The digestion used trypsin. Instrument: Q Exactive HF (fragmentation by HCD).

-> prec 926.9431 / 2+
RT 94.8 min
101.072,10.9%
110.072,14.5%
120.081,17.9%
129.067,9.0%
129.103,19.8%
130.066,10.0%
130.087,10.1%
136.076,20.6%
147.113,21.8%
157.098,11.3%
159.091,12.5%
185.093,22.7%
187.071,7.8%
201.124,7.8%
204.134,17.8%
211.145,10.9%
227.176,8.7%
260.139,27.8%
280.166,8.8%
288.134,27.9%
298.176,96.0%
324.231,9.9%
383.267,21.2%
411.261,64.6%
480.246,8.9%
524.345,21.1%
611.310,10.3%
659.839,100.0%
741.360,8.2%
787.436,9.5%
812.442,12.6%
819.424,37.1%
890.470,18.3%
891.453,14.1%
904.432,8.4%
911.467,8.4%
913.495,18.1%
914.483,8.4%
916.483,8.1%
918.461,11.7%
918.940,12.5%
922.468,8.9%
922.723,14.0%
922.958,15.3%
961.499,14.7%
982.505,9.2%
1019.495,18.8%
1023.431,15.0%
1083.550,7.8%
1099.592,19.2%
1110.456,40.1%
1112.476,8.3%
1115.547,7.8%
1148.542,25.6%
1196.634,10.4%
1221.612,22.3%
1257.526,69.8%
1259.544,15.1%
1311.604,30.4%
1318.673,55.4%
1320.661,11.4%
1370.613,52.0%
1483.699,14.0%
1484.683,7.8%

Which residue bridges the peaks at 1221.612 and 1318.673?
Gap: 97.061 | Match: proline (P) | Residue mass: 97.053

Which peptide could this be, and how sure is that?
TWCGSPPYAAPELFEGK (0.90)

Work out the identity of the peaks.
147.11 is y1 | 204.13 is y2 | 480.25 is y4 | 819.42 is y7 | 890.47 is y8 | 961.50 is y9 | 1221.61 is y11 | 611.31 is y11 2+ | 1318.67 is y12 | 659.84 is y12 2+ | 288.13 is b2 | 129.10 is y1-H2O | 130.09 is y1-NH3 | 260.14 is a2 | 120.08 is Imm-F | 136.08 is Imm-Y | 159.09 is Imm-W

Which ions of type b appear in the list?
b2.

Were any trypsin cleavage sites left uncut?
No missed cleavages.

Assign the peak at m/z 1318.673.
mz=1318.673; ion=y12; description=the last 12 residues (PPYAAPELFEGK), charge 1+